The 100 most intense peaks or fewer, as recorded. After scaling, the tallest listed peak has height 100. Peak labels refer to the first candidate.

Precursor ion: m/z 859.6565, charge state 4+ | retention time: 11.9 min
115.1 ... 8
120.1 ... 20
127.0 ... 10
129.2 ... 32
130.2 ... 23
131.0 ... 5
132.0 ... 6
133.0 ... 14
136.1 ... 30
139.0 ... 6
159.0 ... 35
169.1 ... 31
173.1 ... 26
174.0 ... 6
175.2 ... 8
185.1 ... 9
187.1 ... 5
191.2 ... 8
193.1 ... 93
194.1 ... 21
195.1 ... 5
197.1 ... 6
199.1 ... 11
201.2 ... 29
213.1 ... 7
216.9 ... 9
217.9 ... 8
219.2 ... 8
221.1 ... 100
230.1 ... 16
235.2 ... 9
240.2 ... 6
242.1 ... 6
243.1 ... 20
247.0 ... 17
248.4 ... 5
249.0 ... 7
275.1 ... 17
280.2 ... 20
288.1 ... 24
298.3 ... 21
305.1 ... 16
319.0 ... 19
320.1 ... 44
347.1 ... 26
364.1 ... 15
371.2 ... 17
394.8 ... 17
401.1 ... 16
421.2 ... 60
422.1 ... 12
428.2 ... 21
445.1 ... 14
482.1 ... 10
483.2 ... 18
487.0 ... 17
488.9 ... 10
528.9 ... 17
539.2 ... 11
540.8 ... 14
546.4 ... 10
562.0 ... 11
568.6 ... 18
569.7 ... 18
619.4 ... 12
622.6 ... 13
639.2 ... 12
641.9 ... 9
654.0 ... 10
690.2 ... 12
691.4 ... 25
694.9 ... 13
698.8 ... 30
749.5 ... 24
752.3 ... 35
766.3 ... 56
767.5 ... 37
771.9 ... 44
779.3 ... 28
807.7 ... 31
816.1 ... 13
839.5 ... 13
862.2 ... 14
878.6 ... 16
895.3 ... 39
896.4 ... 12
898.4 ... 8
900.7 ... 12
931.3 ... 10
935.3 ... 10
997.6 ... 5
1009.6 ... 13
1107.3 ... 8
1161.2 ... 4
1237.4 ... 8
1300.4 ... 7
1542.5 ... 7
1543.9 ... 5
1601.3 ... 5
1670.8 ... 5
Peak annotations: 766.3 is y6; 895.3 is y7; 1237.4 is y11; 619.4 is y11^2+; 1542.5 is y14; 771.9 is y14^2+; 807.7 is y15^2+; 900.7 is y16^2+; 654.0 is y17^3+; 221.1 is b2; 320.1 is b3; 421.2 is b4; 129.2 is y1-H2O; 691.4 is y5-H2O; 193.1 is a2; 120.1 is Imm-F; 136.1 is Imm-Y; 159.0 is Imm-W; 422.1 is b4 isotope; 896.4 is y7 isotope
Best match: GYVTPVKNQGQC[Carbamidomethyl]GSC[Carbamidomethyl]WAFSATGALEGQMFRK
Reliability: 0.99
Could also be: none
Chemical formula: C149H227N43O45S3
Calculated monoisotopic mass: 3434.5958 Da
Precursor mass error: +0.3 ppm
Explained intensity: 38%
Bonds covered: 10 of 30
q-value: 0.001
Order taken from the database: G1-Y2, P5-S14, F18-A20, T21-L24, G26-K31

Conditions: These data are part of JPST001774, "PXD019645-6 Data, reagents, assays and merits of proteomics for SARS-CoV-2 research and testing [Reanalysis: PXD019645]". Cell line lysates digested to peptides, analysed on an Orbitrap Fusion Lumos; includes stable isotope labelled and PRM assays; these runs are reprocessed search results. Proteolytic enzyme: trypsin. Spectra were acquired on Orbitrap Fusion Lumos. Expect fragment mass errors of up to 0.5 m/z.